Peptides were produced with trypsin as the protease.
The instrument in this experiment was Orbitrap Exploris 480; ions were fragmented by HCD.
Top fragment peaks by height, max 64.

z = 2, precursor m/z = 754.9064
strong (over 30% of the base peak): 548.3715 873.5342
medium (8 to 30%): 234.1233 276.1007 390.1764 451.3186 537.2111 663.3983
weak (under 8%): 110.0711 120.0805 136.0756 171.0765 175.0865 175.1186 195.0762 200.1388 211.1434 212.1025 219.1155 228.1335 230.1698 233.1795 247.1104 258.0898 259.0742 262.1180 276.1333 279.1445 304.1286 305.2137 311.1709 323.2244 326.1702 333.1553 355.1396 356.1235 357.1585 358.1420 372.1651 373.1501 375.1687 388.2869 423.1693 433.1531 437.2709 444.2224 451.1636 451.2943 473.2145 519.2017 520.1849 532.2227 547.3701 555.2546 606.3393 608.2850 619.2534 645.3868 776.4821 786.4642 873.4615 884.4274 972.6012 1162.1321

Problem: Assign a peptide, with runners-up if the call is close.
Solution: NFQM(ox)VPLDPK(tmtpro) 99%

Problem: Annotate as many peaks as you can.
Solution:
120.0805  imm F
211.1434  int PL
219.1155  int M(ox)V-CO
234.1233  a_2
247.1104  int M(ox)V
262.1180  b_2
276.1007  int QM(ox)
276.1333  int FQ
305.2137  cleaved tag
326.1702  int PLD
372.1651  b_3-H2O
373.1501  b_3-NH3
375.1687  int QM(ox)V
390.1764  b_3
423.1693  int FQM(ox)
437.2709  y_5 2+
451.3186  y_1
473.2145  b_4-CH4SO
519.2017  b_4-H2O
520.1849  b_4-NH3
537.2111  b_4
548.3715  y_2
619.2534  b_5-NH3
645.3868  y_3-H2O
663.3983  y_3
776.4821  y_4
873.5342  y_5
972.6012  y_6